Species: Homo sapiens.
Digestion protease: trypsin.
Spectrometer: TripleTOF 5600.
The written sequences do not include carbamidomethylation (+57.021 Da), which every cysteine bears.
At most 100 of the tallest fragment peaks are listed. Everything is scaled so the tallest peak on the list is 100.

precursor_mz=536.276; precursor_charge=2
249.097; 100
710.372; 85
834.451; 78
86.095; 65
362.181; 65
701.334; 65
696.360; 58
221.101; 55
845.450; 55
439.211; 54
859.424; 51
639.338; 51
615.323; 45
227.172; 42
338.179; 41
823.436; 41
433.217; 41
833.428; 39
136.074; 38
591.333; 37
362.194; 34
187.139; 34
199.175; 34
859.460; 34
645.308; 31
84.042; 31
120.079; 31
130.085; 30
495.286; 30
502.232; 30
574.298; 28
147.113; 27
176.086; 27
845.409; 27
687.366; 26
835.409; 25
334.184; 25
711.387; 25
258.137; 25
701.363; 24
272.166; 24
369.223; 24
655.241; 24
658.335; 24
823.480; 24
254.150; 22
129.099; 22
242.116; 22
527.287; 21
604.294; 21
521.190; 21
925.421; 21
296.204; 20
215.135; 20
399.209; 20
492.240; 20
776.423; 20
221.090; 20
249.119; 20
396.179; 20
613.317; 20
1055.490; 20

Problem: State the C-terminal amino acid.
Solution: Lysine, written K.

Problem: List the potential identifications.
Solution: {"[-17.0265]-QHLASIYEK": 0.99}

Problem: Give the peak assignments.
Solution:
* 147.11 = y1 +K
* 439.21 = y3 +YE
* 639.34 = y5 +SI
* 710.37 = y6 +A
* 249.10 = b2 +[-17.0265]-QH
* 362.18 = b3 +L
* 433.22 = b4 +A
* 130.09 = y1-17
* 502.23 = b5-18
* 615.32 = b6-18
* 221.10 = a2
* 334.18 = a3
* 86.10 = Imm-L/I
* 136.07 = Imm-Y

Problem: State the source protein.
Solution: COP9 signalosome complex subunit 4 (COPS4, Q9BT78), residues 108 to 116.

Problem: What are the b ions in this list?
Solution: b2, b3 and b4.

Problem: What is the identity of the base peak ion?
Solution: m/z 249.097 = b2; the first 2 residues (QH), charge 1+.

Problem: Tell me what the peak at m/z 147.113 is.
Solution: That peak, m/z 147.113, is y1: the last residue (K), charge 1+.